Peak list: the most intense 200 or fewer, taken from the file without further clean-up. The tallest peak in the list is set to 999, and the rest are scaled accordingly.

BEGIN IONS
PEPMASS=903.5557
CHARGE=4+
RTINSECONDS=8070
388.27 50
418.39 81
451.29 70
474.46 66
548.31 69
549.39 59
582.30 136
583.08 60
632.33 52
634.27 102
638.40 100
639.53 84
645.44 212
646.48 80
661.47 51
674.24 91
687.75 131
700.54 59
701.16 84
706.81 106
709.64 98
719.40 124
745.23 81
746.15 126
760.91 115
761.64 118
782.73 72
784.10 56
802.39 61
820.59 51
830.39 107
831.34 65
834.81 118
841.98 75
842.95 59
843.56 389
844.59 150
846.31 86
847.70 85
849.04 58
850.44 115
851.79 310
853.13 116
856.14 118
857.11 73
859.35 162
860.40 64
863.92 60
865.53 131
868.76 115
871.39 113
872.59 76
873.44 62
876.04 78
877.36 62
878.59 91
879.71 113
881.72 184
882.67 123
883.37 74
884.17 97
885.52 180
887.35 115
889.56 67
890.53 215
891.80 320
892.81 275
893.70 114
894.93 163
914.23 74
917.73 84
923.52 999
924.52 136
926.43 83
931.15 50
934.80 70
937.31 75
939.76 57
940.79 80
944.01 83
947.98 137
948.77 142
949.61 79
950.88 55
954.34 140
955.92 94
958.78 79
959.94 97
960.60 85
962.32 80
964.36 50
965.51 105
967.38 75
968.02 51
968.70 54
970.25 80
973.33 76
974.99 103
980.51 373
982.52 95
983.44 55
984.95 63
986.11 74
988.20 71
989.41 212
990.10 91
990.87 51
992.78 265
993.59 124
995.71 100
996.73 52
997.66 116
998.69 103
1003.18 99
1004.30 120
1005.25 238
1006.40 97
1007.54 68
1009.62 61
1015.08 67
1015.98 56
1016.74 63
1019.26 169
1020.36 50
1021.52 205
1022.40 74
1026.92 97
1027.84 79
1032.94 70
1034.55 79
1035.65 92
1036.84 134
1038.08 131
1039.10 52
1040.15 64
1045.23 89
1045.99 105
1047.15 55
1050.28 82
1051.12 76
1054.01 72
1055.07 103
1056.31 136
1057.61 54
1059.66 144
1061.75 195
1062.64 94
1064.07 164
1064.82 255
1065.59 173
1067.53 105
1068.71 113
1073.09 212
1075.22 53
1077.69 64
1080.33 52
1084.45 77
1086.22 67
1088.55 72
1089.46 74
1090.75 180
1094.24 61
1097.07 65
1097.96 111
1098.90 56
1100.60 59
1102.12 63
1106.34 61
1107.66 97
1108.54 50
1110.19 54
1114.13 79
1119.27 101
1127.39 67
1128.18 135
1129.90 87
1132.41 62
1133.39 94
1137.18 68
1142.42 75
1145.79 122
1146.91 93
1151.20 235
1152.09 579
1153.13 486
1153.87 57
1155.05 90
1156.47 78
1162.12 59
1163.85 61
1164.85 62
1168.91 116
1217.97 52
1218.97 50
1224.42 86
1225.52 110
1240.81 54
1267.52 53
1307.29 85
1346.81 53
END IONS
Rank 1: (+304.21)-LSEPK(+304.21)PIFFNLNIAAAK(+304.21)PTPPK(+304.21) picked at isotope +1
Estimated probability: 70%
Also possible: (+304.21)-LSEPK(+304.21)PIFFNLN(+0.98)IAAAK(+304.21)PTPPK(+304.21) (confidence 10%); (+304.21)-LSEPK(+304.21)PIFFN(+0.98)LNIAAAK(+304.21)PTPPK(+304.21) (confidence 5%)
Source protein: Protein SON (SON, P18583)
Peak assignments (best match): y1 = 451.29 | y2 = 548.31 | y3 = 645.44 | y5 = 843.56 | y7 = 1346.81 | y15(2+) = 1119.27 | y17(2+) = 1224.42 | b1 = 418.39 | b3 = 634.27 | b5 = 1163.85 | b10(2+) = 891.80 | b12(2+) = 1005.25 | b13(2+) = 1061.75 | b17(3+) = 923.52 | y3 13C = 646.48 | y5 13C = 844.59

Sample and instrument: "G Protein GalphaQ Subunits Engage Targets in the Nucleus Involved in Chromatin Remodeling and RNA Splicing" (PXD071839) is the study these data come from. The sample was prepared from Homo sapiens. Sample conditions: strain: HEK293A; material: cells; extract: streptavidin pulldown of biotinylated proteins; multiplexed conditions: Galphaq(Q209L)-TurboID, Galphaq(wild type)-TurboID, TurboID-CaaX control. Protease used: trypsin. MS2 spectra: CID, acquired on Orbitrap Fusion. Expect fragment mass errors of up to 0.5 m/z.